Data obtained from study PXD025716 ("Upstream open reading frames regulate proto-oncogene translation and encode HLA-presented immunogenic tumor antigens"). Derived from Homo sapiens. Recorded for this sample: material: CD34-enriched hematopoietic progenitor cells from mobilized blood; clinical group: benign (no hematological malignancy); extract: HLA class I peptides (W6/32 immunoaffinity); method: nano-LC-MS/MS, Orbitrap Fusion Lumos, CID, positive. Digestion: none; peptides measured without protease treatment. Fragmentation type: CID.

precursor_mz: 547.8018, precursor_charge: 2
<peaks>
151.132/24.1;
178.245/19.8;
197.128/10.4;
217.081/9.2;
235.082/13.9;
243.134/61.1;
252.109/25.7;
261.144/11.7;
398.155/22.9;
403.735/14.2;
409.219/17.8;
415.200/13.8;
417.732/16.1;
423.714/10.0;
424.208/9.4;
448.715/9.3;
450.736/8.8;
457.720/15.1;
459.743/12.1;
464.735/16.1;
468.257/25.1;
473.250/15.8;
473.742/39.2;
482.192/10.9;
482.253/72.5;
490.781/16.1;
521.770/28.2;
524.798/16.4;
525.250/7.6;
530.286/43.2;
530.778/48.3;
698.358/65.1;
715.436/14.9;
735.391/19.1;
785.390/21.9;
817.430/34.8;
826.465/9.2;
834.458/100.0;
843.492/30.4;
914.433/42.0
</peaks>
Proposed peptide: NHQKNLVEL
Reliability: 0.99
Chemical formula: C47H79N15O15; Precursor mass error: +0.9 ppm; Explained intensity: 50%; Protein's organism: Homo sapiens; Measured neutral mass: 1093.589 Da; Stretches of unproven order: K4-L6
Assignments:
<peaks>
151.132/24.1 <n/a>;
178.245/19.8 <n/a>;
197.128/10.4 <n/a>;
217.081/9.2 <n/a>;
235.082/13.9 <b2-NH3>;
243.134/61.1 <y2-H2O>;
252.109/25.7 <b2>;
261.144/11.7 <y2>;
398.155/22.9 <n/a>;
403.735/14.2 <n/a>;
409.219/17.8 <b7-NH3^2>;
415.200/13.8 <n/a>;
417.732/16.1 <b7^2>;
423.714/10.0 <n/a>;
424.208/9.4 <n/a>;
448.715/9.3 <n/a>;
450.736/8.8 <n/a>;
457.720/15.1 <n/a>;
459.743/12.1 <n/a>;
464.735/16.1 <n/a>;
468.257/25.1 <n/a>;
473.250/15.8 <b8-H2O^2>;
473.742/39.2 <b8-NH3^2>;
482.192/10.9 <n/a>;
482.253/72.5 <b8^2>;
490.781/16.1 <y8^2>;
521.770/28.2 <n/a>;
524.798/16.4 <n/a>;
525.250/7.6 <n/a>;
530.286/43.2 <n/a>;
530.778/48.3 <n/a>;
698.358/65.1 <n/a>;
715.436/14.9 <y6>;
735.391/19.1 <b6>;
785.390/21.9 <n/a>;
817.430/34.8 <b7-NH3>;
826.465/9.2 <y7-NH3>;
834.458/100.0 <b7>;
843.492/30.4 <y7>;
914.433/42.0 <n/a>
</peaks>